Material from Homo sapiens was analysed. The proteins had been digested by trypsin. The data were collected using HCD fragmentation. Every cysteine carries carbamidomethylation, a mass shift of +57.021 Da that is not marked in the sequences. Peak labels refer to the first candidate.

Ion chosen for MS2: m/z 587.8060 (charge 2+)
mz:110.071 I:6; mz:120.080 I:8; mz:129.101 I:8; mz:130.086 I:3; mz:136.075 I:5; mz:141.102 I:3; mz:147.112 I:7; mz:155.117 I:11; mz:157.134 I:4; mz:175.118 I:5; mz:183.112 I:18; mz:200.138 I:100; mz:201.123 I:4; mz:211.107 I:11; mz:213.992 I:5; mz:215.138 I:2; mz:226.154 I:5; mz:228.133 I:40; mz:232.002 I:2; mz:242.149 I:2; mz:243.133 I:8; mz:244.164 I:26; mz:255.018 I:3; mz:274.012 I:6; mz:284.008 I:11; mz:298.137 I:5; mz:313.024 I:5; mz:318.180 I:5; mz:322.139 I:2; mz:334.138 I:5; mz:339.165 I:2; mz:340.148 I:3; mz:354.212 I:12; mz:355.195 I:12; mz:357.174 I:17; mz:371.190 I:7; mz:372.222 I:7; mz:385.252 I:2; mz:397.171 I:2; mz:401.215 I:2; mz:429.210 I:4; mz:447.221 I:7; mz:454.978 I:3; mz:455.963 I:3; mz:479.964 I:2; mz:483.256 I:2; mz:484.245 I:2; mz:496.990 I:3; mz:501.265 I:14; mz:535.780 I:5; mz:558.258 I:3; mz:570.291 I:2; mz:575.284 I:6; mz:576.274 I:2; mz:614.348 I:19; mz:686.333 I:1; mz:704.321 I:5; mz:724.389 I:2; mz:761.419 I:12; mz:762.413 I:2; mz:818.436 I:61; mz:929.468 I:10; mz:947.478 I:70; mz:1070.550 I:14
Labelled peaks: 120.08 -> Imm-F, 129.10 -> y1-H2O, 130.09 -> y1-NH3, 147.11 -> y1, 200.14 -> a2, 211.11 -> b2-NH3, 215.14 -> int(LQ[Deamidated]-CO), 226.15 -> y2-H2O, 228.13 -> b2, 243.13 -> int(LQ[Deamidated]), 244.16 -> y2, 318.18 -> int(GFL), 334.14 -> int(Q[Deamidated]GF), 339.17 -> b3-H2O, 340.15 -> b3-NH3, 354.21 -> y3-H2O, 355.20 -> y3-NH3, 357.17 -> b3, 371.19 -> int(LEQ), 372.22 -> y3, 397.17 -> b4-NH3, 447.22 -> int(LQ[Deamidated]GF), 483.26 -> y4-H2O, 501.27 -> y4, 614.35 -> y5, 761.42 -> y6, 818.44 -> y7, 929.47 -> y8-H2O, 947.48 -> y8
Proposed peptides:
1. NLQ[Deamidated]GFLEQPK | secure, 99%
Modified residues: deamidation on Q3
Theoretical neutral mass: 1173.6030 Da
Explained intensity: 75%
Backbone bonds with an ion: 8 of 9
Protein: E3 ubiquitin-protein ligase UBR4 (UBR4, Q5T4S7)
Protein positions: 5013-5022
Order not fixed by the main ion series: N1-L2